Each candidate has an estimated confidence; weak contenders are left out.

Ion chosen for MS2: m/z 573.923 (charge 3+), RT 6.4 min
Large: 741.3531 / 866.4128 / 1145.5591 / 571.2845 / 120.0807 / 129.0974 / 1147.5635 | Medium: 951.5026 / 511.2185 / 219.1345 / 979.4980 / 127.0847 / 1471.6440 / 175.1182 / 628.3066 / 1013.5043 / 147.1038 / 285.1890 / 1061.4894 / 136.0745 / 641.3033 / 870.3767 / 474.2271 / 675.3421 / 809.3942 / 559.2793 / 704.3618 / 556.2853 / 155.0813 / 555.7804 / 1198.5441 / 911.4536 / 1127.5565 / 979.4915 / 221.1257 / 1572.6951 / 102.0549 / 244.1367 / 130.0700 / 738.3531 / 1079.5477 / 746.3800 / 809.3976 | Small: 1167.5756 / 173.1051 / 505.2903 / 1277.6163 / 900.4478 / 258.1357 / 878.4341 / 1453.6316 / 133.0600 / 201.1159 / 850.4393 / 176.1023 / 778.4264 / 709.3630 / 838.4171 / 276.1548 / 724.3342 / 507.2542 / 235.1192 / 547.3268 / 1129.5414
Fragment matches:
ion	m/z
y1+	175.12
y6+	704.36
y10+	1061.49
y11+	1198.54
y14+	1471.64
y15+	1572.70
y14-H2O+	1453.63
a2+	221.13
Imm-E	102.05
Imm-F	120.08
Hits:
1) FTSGEHGNADTEDIAR (0.90)
Modifications: none | Elemental formula: C70H106N22O29 | Calculated mass: 1718.7496 Da | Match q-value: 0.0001 | Order not shown by the fragments: S3-E5, G7-D10, T11-A15

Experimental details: For digestion, trypsin was used.